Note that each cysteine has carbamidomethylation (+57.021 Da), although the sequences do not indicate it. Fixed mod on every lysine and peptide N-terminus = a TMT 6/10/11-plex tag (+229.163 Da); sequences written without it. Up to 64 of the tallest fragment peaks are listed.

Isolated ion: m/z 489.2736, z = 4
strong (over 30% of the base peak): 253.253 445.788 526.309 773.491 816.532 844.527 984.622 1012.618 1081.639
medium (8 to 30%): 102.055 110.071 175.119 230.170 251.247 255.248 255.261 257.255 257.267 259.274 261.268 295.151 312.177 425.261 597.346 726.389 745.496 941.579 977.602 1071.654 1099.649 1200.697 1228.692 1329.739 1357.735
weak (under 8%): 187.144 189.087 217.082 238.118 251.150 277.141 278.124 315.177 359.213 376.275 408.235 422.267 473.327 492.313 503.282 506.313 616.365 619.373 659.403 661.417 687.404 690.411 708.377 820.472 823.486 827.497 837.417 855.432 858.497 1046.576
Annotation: 102.055 = imm(E) | 110.071 = imm(H) | 175.119 = y1 | 189.087 = int(SE-CO) | 217.082 = int(SE) | 230.170 = whole tag | 251.150 = int(IH) | 295.151 = y2-NH3 | 312.177 = y2 | 359.213 = b1 | 408.235 = y3-NH3 | 425.261 = y3 | 526.309 = y4 | 597.346 = y5 | 708.377 = y6-H2O | 726.389 = y6 | 745.496 = a3 | 773.491 = b3 | 816.532 = a4 | 827.497 = b4-NH3 | 837.417 = y7-H2O | 844.527 = b4 | 855.432 = y7 | 941.579 = b5 | 984.622 = a6 | 1012.618 = b6 | 1071.654 = a7 | 1081.639 = b7-H2O | 1099.649 = b7 | 1200.697 = a8 | 1228.692 = b8 | 1329.739 = a9 | 1357.735 = b9
Match: EGKAPASEEATIHR [99%]
PTMs: only the fixed ones | Monoisotopic mass: 1953.0685 Da | Intensity explained: 70% | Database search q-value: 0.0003 | Protein's organism: Mytilus galloprovincialis | Precursor neutral mass: 1953.065 Da | Residues whose order the peaks leave open: G2-K3

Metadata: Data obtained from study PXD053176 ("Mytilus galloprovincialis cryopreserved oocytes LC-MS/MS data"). Sample: Mytilus galloprovincialis. Sample details: material: oocytes; multiplexed conditions: seawater control, DMSO 1.5 M, ethylene glycol 1.5 M, each cryoprotectant with flash freezing or monitored slow freezing; fraction: 3. The enzyme used for digestion was trypsin. Mass spectrometer used: LTQ Orbitrap Elite.